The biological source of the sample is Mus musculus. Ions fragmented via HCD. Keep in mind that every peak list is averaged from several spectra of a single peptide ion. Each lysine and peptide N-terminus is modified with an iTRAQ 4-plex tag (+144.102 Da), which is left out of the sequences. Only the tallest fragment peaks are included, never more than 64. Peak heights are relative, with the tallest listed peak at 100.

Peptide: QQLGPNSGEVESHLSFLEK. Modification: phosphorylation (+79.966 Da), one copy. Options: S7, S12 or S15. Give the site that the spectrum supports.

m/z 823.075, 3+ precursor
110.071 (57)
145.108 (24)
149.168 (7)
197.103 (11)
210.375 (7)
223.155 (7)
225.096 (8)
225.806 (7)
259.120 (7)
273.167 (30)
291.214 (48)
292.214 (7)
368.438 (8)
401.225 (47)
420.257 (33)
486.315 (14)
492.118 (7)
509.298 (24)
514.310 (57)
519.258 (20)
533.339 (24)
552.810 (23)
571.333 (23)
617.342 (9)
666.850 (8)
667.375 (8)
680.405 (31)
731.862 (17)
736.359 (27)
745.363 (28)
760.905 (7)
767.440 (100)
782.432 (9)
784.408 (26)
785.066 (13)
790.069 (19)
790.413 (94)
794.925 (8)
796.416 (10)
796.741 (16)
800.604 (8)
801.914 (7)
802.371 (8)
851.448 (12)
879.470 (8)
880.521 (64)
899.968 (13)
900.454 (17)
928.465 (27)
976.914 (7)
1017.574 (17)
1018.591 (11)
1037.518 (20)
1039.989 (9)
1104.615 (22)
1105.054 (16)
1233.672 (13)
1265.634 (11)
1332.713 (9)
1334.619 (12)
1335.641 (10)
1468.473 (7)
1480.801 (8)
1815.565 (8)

Judged by y8^2 at 552.810, y8 at 1104.615 and y9 at 1233.672, the fit is to S7 and not to S12. For y7^2 at 509.298, y5 at 767.440 and y6 at 880.521, S7 gives a match and placement on S15 gives none. It is on S7, making the peptide QQLGPNS[+79.9663]GEVESHLSFLEK.

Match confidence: firm, 99%
Fragment matches:
- 291.214: y1
- 420.257: y2
- 533.339: y3
- 680.405: y4
- 767.440: y5
- 880.521: y6
- 1017.574: y7
- 509.298: y7^2
- 1104.615: y8
- 552.810: y8^2
- 1233.672: y9
- 617.342: y9^2
- 1332.713: y10
- 273.167: b1
- 401.225: b2
- 514.310: b3
- 571.333: b4
- 782.432: b6
- 899.968: y15-H3PO4^2
- 928.465: y16-H3PO4^2
- 851.448: b7-H3PO4
- 1037.518: b9-H3PO4
- 1265.634: b11-H3PO4
- 745.363: b13-H3PO4^2
- 801.914: b14-H3PO4^2
- 486.315: a3
- 790.413: precursor-H3PO4^3
- 197.103: internal SH-CO
- 225.096: internal SH
- 110.071: imm(H)
- 145.108: intact tag
- 292.214: y1 M+1
- 1018.591: y7 M+1